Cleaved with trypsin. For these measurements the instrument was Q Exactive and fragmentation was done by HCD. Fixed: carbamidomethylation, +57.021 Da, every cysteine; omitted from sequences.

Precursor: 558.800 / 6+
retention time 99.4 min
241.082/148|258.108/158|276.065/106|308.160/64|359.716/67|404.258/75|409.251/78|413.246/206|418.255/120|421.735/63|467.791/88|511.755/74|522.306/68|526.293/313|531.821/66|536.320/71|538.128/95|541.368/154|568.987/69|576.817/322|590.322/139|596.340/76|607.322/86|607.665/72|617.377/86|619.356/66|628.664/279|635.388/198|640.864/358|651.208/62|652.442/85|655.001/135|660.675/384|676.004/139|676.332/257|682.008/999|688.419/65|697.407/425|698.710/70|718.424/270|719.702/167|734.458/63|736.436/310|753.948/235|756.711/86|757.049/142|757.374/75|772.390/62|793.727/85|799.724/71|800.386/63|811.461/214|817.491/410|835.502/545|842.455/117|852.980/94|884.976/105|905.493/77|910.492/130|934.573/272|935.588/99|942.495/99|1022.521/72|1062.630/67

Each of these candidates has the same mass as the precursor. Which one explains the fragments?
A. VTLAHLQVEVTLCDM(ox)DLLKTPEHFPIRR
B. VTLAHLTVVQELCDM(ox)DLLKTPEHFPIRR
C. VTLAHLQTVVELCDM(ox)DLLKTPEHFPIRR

Option B. Matched ions (b and y): 18 for A, 24 for B and 20 for C.

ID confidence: confident
What each peak is: y5 = 688.419; y6 2+ = 413.246; y8 2+ = 526.293; y9 2+ = 576.817; y10 2+ = 640.864; y11 2+ = 697.407; y12 2+ = 753.948; y13 2+ = 811.461; y14 2+ = 884.976; y14 3+ = 590.322; y15 2+ = 942.495; y15 3+ = 628.664; y16 3+ = 682.008; y17 3+ = 719.702; b5 = 522.306; b6 = 635.388; b7 = 736.436; b8 = 835.502; b8 2+ = 418.255; b9 = 934.573; b9 2+ = 467.791; b10 = 1062.630; b10 2+ = 531.821; b11 2+ = 596.340; y14-CH4SO 2+ = 852.980; y15-CH4SO 2+ = 910.492; b6-H2O = 617.377; b7-H2O = 718.424; b7-H2O 2+ = 359.716; b8-H2O = 817.491; b8-H2O 2+ = 409.251; internal QE = 258.108; internal CD = 276.065; internal CDM(ox)D = 538.128